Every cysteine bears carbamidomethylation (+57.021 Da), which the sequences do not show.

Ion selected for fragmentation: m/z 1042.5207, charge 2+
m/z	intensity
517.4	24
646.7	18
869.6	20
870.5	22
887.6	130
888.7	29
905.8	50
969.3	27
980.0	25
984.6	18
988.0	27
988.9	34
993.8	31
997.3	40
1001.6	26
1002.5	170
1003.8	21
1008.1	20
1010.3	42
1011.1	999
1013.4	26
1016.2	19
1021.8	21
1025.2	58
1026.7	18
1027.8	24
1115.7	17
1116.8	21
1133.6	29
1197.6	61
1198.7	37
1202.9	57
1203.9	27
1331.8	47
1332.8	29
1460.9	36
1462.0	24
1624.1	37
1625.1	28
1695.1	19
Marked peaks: 517.4: y4, 887.6: y7, 1002.5: y8, 1202.9: y10, 1331.8: y11, 1460.9: y12, 1624.1: y13, 1197.6: b10, 869.6: y7-H2O, 870.5: y7-NH3, 984.6: y8-H2O, 888.7: y7+i, 1198.7: b10+i, 1203.9: y10+i, 1332.8: y11+i, 1462.0: y12+i, 1625.1: y13+i
Likeliest peptide: M(ox)KNAYEESLDQLETLKR
Confidence in the match: 99%
Formula: C88H146N24O32S | Backbone bonds with an ion: 7 of 16 | Protein match: Myosin-2 (Myh2, G3UW82) | Taxon: Mus musculus | Neutral mass: 2083.027 Da

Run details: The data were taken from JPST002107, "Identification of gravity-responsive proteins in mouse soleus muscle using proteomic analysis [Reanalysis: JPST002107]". Taxonomy: Mus musculus. Sample details: strain: C57BL/6J; material: soleus muscle; treatment: hindlimb unloading. The sample was digested using trypsin. MS/MS acquired on LTQ Orbitrap Elite. Fragment tolerance: 0.5 m/z.